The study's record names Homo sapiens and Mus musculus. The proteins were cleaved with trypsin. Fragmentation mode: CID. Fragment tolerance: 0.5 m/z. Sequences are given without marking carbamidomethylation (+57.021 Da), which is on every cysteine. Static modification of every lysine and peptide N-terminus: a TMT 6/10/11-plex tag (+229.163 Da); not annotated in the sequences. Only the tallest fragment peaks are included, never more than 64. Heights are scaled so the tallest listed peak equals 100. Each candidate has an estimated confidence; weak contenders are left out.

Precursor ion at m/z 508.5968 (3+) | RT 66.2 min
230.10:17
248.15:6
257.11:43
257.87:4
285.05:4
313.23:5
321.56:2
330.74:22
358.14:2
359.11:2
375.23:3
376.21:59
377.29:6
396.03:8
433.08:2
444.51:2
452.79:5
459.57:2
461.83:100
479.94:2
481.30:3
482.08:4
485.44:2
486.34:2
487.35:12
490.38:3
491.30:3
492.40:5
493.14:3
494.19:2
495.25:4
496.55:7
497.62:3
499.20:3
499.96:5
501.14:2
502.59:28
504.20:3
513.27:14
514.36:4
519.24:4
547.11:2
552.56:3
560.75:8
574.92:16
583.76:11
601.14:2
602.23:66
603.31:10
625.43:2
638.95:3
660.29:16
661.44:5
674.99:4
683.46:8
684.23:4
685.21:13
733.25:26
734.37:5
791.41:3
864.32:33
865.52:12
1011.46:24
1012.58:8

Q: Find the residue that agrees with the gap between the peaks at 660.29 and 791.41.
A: A residue mass of 131.04, that of methionine (M), matches the observed gap of 131.12.

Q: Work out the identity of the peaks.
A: y1 +K at 376.21, y2 +H at 513.27, y2++ at 257.11, y3 +F at 660.29, y3++ at 330.74, y4 +M at 791.41, y4++ at 396.03, y5++ +M at 461.83, y6++ +D at 519.24, y7++ +E at 583.76, b2 +QE at 487.35, b3 +D at 602.23, b4 +M at 733.25, b5 +M at 864.32, b6 +F at 1011.46, y2-H2O at 495.25, b7++ or y7-H2O++ at 574.92, p-H2O+++ at 502.59, y1 iso1 at 377.29, y2 iso1 at 514.36, b3 iso1 at 603.31, y3 iso1 at 661.44, b4 iso1 at 734.37, b6 iso1 at 1012.58

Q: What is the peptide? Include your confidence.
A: QEDMMFHK
Probability: 99%
Other possibilities: n/a

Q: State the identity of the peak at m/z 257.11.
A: The peak at m/z 257.11 is the ion y2++, which here means the last 2 residues (HK), charge 2+.